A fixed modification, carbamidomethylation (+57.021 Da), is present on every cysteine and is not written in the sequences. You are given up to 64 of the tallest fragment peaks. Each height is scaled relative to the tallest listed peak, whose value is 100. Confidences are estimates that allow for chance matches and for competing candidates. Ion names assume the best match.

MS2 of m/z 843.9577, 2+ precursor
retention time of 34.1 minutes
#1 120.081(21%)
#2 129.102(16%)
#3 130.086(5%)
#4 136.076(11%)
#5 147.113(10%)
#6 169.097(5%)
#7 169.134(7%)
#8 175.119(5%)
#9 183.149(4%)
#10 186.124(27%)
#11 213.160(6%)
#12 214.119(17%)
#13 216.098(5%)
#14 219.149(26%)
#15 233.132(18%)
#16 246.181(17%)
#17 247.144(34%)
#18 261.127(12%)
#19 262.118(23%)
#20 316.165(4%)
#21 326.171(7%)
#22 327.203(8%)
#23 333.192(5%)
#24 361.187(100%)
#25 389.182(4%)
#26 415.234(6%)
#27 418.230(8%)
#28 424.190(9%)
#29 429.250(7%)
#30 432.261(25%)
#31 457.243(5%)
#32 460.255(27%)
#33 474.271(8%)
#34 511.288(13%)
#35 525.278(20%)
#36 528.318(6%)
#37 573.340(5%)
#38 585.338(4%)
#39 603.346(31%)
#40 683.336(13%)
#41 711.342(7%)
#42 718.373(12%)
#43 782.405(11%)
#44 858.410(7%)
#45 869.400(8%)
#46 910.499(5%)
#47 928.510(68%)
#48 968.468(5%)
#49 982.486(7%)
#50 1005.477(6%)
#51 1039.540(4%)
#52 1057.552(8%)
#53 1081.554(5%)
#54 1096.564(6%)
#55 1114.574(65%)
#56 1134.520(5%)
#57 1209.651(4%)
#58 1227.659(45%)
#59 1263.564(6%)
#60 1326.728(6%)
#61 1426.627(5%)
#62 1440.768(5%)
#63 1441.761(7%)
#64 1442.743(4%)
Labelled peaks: 147.11 (y(1)); 246.18 (y(2)); 418.23 (y(4)); 603.35 (y(6)); 718.37 (y(7)); 928.51 (y(9)); 1057.55 (y(10)); 1114.57 (y(11)); 1227.66 (y(12)); 1440.77 (y(14)); 247.14 (b(2)); 361.19 (b(3)); 460.26 (b(4)); 573.34 (b(5)); 129.10 (y(1)-H2O); 130.09 (y(1)-NH3); 528.32 (y(5)-H2O); 585.34 (y(6)-H2O); 910.50 (y(9)-H2O); 1039.54 (y(10)-H2O); 1096.56 (y(11)-H2O); 1209.65 (y(12)-H2O); 219.15 (a(2)); 333.19 (a(3)); 432.26 (a(4)); 186.12 (GK internal); 213.16 (VL internal); 214.12 (NV internal); 262.12 (FN internal); 326.17 (PID internal); 327.20 (NVL internal); 474.27 (FNVL internal); 511.29 (PIDGK internal); 120.08 (imm(F)); 1441.76 (y(14) isotope)
First choice: VFNVLGEPIDGKGDVK (prob. 0.99)
Mods: none
Chemical formula: C76H123N19O24
Calculated monoisotopic mass: 1685.8988 Da
Error: +1.2 ppm
Bonds covered: 11 of 15
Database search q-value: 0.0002
Organism: Acetivibrio thermocellus
Measured neutral mass: 1685.901 Da

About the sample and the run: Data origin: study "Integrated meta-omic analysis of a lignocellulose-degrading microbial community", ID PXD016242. Conditions of this sample: organism: SEM1b microbial consortium (Ruminiclostridium thermocellum, Coprothermobacter proteolyticus, Methanothermobacter thermautotrophicus and others); material: cells from culture; medium: spruce cellulose medium; time: 23 h. Digest: trypsin. The instrument was Q Exactive, and the fragmentation method was HCD.